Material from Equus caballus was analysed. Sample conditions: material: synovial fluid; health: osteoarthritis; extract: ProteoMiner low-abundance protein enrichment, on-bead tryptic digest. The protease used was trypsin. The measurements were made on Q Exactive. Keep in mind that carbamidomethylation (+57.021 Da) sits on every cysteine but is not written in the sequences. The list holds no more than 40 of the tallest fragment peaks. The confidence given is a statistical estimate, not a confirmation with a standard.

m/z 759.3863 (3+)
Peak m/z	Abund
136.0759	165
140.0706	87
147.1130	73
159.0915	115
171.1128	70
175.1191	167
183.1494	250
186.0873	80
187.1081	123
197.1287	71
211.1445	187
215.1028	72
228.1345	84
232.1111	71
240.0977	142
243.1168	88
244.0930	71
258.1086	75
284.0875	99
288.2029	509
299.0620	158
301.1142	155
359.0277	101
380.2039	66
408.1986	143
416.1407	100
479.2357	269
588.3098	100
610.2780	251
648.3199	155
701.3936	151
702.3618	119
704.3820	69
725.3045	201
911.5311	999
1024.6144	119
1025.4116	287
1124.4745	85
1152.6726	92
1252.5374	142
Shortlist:
#1 HGGGVAMDGQDVQIPLLQGDLR (99%)
Mods: none | Precursor mass error: -0.4 ppm | Intensity explained: 75% | Protein: von Willebrand factor (VWF, A0A9L0R734) | Location: 575-596 | Protein's organism: Equus caballus
Peak labels:
y1	175.12
y2	288.20
y5	588.31
y6	701.39
y8	911.53
y9	1024.61
y10	1152.67
b5	408.20
b6	479.24
b7	610.28
b8	725.30
b11	1025.41
b12	1124.47
b13	1252.54
a5	380.20
int VA	171.11
int IP-CO	183.15
int GQ	186.09
int DV-CO	187.11
int IP	211.14
int DV	215.10
int VQ	228.13
int QD	244.09
int DGQ	301.11
int DGQD	416.14